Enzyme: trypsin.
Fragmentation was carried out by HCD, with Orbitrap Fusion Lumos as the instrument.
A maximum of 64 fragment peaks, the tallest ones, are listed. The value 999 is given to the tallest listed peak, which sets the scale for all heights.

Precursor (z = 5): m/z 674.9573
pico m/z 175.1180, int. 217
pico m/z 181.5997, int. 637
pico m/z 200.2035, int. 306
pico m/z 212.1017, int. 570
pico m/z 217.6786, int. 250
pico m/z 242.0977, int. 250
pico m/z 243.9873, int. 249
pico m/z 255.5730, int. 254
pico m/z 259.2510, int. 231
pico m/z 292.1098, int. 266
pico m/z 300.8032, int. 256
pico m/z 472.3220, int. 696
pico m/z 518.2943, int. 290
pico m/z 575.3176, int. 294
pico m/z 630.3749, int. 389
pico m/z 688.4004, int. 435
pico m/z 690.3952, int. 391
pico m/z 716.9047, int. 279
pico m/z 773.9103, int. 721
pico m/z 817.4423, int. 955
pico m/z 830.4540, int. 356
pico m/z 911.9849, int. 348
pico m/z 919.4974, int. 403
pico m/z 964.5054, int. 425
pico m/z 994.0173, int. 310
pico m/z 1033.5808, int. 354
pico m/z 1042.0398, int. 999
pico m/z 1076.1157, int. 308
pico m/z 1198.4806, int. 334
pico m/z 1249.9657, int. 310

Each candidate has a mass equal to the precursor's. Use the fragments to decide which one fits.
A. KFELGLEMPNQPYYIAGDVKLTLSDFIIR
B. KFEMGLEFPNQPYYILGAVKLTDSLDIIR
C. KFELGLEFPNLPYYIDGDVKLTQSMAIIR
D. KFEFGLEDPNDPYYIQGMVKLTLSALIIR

Option C. Tally of matched b and y ions: 5 for A, 1 for B, 14 for C and 1 for D.

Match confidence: 0.99
Fragment annotation:
ion	m/z
y1	175.1180
y4	472.3220
y6	690.3952
y8	919.4974
y11++	630.3749
y14++	773.9103
y15++	830.4540
y16++	911.9849
y18++	1042.0398
b4	518.2943
b5	575.3176
b6	688.4004
b7	817.4423
b8	964.5054
int(PN)	212.1017